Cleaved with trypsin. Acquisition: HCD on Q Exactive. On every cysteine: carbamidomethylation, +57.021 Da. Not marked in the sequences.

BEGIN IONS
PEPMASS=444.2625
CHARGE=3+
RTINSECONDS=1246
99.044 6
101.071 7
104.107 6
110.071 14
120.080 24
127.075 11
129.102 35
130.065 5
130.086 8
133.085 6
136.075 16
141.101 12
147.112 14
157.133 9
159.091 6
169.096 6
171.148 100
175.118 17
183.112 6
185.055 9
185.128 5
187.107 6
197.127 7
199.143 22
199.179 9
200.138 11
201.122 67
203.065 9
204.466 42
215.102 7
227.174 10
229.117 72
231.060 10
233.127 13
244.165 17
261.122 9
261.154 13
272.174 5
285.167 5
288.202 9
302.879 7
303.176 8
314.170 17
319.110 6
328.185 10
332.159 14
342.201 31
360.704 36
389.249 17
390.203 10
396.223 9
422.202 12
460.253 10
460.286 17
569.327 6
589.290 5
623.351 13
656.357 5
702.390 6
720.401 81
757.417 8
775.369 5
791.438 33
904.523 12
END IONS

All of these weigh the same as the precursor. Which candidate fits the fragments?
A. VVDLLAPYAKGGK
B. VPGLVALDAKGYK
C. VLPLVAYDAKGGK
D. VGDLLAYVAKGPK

A
The matched b and y ions number 12 for A, 2 for B, 4 for C and 3 for D.

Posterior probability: 0.99
Labelled peaks: {"129.102": "y1-H2O", "130.086": "y1-NH3", "136.075": "immonium Y", "147.112": "y1", "171.148": "a2", "187.107": "y2-NH3", "199.143": "b2", "261.154": "y3", "314.170": "b3", "328.185": "int VDL", "332.159": "int APY", "342.201": "int DLL", "360.704": "y7²⁺", "389.249": "y4", "396.223": "y8²⁺", "460.253": "int PYAK", "460.286": "y5", "623.351": "y6", "720.401": "y7", "791.438": "y8", "904.523": "y9"}